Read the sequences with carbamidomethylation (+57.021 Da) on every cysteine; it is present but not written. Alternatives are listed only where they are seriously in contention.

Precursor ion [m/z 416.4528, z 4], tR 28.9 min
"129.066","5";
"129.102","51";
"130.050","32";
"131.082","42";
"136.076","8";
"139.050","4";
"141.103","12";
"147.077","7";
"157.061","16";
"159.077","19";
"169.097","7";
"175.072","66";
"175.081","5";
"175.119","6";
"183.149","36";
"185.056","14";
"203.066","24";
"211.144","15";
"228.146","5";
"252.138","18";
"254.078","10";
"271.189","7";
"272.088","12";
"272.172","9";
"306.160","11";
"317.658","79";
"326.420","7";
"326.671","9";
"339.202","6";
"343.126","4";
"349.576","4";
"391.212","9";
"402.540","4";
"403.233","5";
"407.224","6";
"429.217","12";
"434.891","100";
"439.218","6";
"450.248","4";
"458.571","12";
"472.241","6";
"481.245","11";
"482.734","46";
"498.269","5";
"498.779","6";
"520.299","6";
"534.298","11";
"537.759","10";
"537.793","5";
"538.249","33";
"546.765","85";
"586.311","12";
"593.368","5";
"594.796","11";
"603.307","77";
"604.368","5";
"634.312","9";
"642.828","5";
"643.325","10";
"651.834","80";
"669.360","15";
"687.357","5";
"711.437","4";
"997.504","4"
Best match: DSSAPLQSKDGRDRM, 99%
Mods: none; Chemical formula: C65H111N23O26S; Calculated mass: 1661.7791 Da; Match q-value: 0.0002; From protein: Protein PRRC2C-like (LOC113493000, A0A7E5VE28); Location: 360-374; Neutral mass: 1661.782 Da; Residues whose order the peaks leave open: D1-S2, K9-D10, G11-D13, R14-M15
Peak assignments: 434.891 y11^3, 546.765 y9^2, 651.834 y11^2, 317.658 y5^2, 603.307 y10^2, 175.072 a2, 482.734 y8^2, 131.082 internal-SA-CO, 183.149 internal-PL-CO, 538.249 y9-NH3^2, 203.066 b2, 159.077 internal-SA, 211.144 internal-PL, 669.360 internal-PLQSKD, 185.056 b2-H2O, 458.571 y12^3, 141.103 internal-AP-CO, 272.088 b3-H2O, 306.160 y2, 594.796 y10-NH3^2, 537.759 y9-H2O^2, 643.325 y11-NH3^2, 634.312 y5, 169.097 internal-AP, 339.202 internal-PLQ, 439.218 y7^2, 642.828 y11-H2O^2, 687.357 y12^2, 343.126 b4-H2O, 402.540 y10^3

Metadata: This sample is of Trichoplusia ni origin. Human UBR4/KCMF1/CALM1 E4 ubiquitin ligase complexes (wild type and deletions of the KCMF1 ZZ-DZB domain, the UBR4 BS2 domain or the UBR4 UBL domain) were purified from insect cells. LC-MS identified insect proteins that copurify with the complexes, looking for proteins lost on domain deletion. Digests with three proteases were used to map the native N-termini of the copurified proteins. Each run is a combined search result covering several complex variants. The peptides come from proteins digested with Asp-N. The peptide ions were fragmented by HCD; the mass spectrometer was Orbitrap Exploris 480.